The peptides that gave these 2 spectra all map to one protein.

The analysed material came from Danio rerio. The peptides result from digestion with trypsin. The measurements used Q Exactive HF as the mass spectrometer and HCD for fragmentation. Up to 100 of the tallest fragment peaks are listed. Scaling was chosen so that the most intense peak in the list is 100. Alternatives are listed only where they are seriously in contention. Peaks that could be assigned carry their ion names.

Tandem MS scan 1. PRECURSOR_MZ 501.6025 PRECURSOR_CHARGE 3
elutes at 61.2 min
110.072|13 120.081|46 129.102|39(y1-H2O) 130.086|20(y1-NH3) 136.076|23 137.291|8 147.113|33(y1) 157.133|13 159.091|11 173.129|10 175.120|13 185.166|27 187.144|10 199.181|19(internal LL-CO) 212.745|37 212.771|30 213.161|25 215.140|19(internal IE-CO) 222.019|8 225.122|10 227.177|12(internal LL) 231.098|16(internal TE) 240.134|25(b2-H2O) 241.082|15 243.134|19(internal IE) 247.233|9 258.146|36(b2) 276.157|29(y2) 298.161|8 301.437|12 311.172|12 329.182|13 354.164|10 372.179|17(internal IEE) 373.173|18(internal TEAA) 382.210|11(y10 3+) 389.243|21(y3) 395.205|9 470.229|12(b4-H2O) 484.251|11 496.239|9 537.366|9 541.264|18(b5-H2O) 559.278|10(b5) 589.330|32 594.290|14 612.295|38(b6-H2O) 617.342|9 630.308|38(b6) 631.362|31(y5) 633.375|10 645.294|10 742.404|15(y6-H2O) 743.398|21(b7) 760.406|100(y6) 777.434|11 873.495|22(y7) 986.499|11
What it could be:
1) EKTEAAIEELLEK (0.99)

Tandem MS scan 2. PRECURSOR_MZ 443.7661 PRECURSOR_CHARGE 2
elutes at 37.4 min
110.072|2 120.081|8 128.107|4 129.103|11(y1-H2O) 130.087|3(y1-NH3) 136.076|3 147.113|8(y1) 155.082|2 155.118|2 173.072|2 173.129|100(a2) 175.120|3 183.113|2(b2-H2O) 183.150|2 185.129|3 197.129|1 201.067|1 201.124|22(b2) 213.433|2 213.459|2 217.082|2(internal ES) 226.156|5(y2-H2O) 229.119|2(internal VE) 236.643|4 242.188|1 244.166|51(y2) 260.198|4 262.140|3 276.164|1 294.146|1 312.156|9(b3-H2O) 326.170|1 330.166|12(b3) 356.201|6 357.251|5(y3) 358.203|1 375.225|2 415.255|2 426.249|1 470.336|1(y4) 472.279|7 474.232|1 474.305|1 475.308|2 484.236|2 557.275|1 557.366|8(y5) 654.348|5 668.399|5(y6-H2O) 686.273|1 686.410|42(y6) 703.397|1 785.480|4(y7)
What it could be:
1) TVESLLPK (0.99)

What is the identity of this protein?
Surfactant protein Bb (sftpbb, B8JK19).

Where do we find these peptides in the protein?
TVESLLPK (161-168), EKTEAAIEELLEK (169-181).

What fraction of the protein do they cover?
Together they cover 21 out of 317 residues (7%).